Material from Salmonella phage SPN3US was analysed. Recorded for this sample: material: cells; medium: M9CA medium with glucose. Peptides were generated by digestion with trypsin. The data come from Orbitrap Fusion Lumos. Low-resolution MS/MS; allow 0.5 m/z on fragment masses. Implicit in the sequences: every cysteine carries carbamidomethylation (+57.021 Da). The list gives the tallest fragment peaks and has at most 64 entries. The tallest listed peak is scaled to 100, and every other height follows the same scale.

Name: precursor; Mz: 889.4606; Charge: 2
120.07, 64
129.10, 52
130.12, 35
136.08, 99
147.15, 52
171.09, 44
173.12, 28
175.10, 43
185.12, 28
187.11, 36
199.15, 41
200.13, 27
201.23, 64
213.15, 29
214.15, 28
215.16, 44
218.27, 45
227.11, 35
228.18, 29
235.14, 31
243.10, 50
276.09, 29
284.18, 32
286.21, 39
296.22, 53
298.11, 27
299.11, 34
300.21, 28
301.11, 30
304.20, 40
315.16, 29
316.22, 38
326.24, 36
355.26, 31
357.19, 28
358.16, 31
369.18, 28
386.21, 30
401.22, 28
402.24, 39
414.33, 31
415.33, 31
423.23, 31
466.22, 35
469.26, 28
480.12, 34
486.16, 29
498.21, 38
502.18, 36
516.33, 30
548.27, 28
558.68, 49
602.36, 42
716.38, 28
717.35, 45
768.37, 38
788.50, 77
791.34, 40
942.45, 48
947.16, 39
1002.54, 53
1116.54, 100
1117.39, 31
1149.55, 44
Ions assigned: [(147.15, "y1 +K"), (218.27, "y2 +A"), (402.24, "y4 +AI"), (602.36, "y6 +SI"), (717.35, "y7 +N(+0.98)"), (788.50, "y8 +A"), (1002.54, "y10 +DV"), (1149.55, "y11 +F"), (201.23, "b2 +LS"), (129.10, "y1-H2O"), (296.22, "b3-H2O"), (173.12, "a2"), (286.21, "a3"), (120.07, "F immonium")]
Likeliest peptide: LSIEGEFDVAN(+0.98)SIAIAK (0.95)
Modified residues: deamidation on N11
Formula: C79H128N18O28
Theoretical neutral mass: 1776.9145 Da
Matched intensity: 28%
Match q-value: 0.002
Protein match: Uncharacterized protein (SPN3US_0053, G5DEE6)
Position in protein: 193-209
Protein's organism: Salmonella phage
Observed mass: 1776.907 Da
Residues the ladder does not order: L1-S2, I3-E6, D8-V9, S12-I13, A14-I15